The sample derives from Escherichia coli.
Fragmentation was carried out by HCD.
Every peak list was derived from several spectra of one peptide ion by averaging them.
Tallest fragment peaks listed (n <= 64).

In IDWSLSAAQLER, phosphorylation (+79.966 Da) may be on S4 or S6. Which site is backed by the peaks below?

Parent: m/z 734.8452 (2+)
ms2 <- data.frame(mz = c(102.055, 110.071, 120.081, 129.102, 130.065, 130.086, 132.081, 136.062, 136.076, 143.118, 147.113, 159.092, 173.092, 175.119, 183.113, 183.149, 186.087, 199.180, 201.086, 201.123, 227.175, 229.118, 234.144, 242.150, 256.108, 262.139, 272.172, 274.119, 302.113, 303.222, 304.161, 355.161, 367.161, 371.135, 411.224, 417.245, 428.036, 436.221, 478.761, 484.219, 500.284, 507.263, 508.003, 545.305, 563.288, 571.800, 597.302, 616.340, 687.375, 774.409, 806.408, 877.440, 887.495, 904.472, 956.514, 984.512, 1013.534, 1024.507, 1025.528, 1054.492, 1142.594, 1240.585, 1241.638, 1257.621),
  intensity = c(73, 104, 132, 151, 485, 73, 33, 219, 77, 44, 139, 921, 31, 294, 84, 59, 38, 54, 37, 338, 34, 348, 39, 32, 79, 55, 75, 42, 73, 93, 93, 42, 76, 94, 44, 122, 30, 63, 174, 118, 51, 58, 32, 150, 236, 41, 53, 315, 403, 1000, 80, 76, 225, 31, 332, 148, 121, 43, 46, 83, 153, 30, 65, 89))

The evidence from y7 at 774.409 and y8 at 887.495 fits S4 and not S6. Site: S4. Peptide: IDWS[Phospho]LSAAQLER.

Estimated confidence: firm, 99%
Peak identities:
| m/z | ion |
|---|---|
| 102.055 | imm(E) |
| 159.092 | imm(W) |
| 175.119 | y1 |
| 201.123 | a2 |
| 229.118 | b2 |
| 242.150 | internal-QL |
| 274.119 | internal-DW-CO |
| 302.113 | internal-DW |
| 304.161 | y2 |
| 417.245 | y3 |
| 478.761 | y9-H3PO4++ |
| 484.219 | b4-H3PO4 |
| 545.305 | y4 |
| 571.800 | y10-H3PO4++ |
| 597.302 | b5-H3PO4 |
| 616.340 | y5 |
| 687.375 | y6 |
| 774.409 | y7 |
| 887.495 | y8 |
| 956.514 | y9-H3PO4 |
| 1054.492 | y9 |
| 1142.594 | y10-H3PO4 |
| 1257.621 | y11-H3PO4 |